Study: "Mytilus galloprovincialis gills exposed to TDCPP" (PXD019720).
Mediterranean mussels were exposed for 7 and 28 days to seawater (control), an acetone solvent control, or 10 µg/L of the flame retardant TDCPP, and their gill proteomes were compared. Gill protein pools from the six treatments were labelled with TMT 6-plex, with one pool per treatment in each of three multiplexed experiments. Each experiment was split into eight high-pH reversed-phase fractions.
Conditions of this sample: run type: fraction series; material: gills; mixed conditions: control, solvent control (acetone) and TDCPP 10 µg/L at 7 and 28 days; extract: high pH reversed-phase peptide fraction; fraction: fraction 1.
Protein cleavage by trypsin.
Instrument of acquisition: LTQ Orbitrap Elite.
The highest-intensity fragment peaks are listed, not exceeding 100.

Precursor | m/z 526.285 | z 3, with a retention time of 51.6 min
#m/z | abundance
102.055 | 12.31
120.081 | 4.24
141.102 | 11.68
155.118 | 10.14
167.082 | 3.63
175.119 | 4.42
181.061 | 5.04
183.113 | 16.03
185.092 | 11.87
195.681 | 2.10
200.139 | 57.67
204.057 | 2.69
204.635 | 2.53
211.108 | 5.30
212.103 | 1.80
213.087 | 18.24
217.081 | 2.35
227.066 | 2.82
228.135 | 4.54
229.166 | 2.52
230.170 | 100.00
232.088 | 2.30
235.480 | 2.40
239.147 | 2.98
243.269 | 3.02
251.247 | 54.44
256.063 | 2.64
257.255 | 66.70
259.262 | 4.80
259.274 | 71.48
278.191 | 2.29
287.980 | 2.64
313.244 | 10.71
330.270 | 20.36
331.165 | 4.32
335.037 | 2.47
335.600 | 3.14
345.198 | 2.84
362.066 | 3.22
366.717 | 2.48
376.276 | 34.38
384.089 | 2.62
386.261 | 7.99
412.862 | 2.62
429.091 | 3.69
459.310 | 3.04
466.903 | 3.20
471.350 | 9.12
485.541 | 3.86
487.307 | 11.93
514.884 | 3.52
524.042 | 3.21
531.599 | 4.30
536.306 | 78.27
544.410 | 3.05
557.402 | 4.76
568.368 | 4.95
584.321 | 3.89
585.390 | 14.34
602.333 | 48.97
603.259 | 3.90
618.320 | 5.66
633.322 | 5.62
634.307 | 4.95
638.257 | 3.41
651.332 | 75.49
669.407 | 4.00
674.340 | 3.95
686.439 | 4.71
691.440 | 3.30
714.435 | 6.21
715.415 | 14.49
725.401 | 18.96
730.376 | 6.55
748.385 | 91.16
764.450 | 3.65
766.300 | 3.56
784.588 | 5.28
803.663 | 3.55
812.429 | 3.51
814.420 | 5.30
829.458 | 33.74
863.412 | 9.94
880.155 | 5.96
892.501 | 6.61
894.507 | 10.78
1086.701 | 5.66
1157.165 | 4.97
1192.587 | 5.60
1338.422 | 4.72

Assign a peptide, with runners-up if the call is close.
1. NLK(+229.16)EDPDC(+57.02)K(+229.16) | 99%

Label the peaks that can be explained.
immonium E = 102.06; a(2) = 200.14; b(2)-17 = 211.11; b(2) = 228.14; cleaved tag = 230.17; y(1) = 376.28; y(2) = 536.31; a(3) = 557.40; b(3)-17 = 568.37; int. K(+229.16)ED-18 = 584.32; b(3) = 585.39; int. K(+229.16)ED = 602.33; y(3)-18 = 633.32; y(3)-17 = 634.31; y(3) = 651.33; a(4) = 686.44; b(4) = 714.44; int. LK(+229.16)ED = 715.42; y(4)-18 = 730.38; y(4) = 748.39; b(5)-17 = 812.43; b(5) = 829.46; y(5) = 863.41

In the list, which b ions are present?
b2, b3, b4 and b5.